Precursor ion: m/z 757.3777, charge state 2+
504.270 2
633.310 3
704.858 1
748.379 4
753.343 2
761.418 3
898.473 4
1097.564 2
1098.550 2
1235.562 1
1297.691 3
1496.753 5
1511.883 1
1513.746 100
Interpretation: SETVAQHKEERLS
Est. probability: 99%
Theoretical neutral mass: 1512.7532 Da | Mass error: -8.2 ppm | Intensity explained: 94% | Protein match: Reticulon-4 (Rtn4, Q9JK11) | Location: 752-764 | Neutral mass: 1512.741 Da | Order not fixed by the main ion series: S1-E2, T3-V4, A5-Q6, E10-L12
Assigned peaks: y4 at 504.270 | y5 at 633.310 | y6 at 761.418 | y7 at 898.473 | y9 at 1097.564 | y11 at 1297.691 | b7 at 753.343 | b12++ at 704.858 | precursor-H2O++ at 748.379 | precursor at 1513.746 | y9 iso1 at 1098.550

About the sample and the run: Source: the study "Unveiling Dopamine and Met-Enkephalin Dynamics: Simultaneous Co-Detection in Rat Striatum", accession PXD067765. Sample source (organism): Rattus norvegicus. Protease: none. The spectra were recorded on timsTOF Pro 2.